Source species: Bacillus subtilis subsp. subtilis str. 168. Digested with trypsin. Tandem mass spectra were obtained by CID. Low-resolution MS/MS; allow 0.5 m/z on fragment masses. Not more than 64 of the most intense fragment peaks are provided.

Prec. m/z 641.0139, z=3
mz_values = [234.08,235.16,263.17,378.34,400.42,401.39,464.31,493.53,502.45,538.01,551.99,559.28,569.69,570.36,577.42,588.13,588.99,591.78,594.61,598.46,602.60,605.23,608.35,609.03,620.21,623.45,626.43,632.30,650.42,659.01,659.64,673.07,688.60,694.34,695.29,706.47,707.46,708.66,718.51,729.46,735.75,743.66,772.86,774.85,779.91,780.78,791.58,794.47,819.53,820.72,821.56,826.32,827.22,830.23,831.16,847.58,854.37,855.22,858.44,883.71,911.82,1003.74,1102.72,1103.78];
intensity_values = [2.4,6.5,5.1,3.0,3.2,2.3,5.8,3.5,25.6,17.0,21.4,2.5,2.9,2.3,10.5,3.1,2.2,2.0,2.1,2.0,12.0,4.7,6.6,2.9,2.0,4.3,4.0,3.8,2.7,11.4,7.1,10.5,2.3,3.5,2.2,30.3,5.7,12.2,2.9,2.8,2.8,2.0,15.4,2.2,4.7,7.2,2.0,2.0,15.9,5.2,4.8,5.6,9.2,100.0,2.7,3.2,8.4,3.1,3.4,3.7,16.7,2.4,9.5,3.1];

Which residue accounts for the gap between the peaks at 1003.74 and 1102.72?
Subtraction gives 98.98, which matches the residue mass of valine (V) (99.07).

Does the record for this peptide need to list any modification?
Modifications to report: none.

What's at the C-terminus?
Lysine, written K.

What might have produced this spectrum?
VYDQVLERVIEITESK
Match probability: 99%

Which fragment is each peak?
a2 = 235.16, b2 = 263.17, b3 = 378.34, y4 = 464.31, b8++ = 502.45, y9++ = 538.01, b9++ = 551.99, y5 = 577.42, y10++ = 602.60, y11++ = 659.01, b11++ = 673.07, y6 = 706.47, y6 isotope = 707.46, y12++ = 708.66, b6 = 718.51, b12++ = 729.46, y13++ = 772.86, y7 = 819.53, y7 isotope = 820.72, y14++ = 830.23, b7 = 847.58, y15++ = 911.82, b8 = 1003.74, b9 = 1102.72, b9 isotope = 1103.78

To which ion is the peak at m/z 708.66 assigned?
m/z 708.66 is labelled y12++, which refers to the last 12 residues (VLERVIEITESK), charge 2+.

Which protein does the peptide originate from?
1-pyrroline-5-carboxylate dehydrogenase 2 (putC, P94391), residues 332 to 347.

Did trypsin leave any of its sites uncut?
1; cleavage was missed after R8.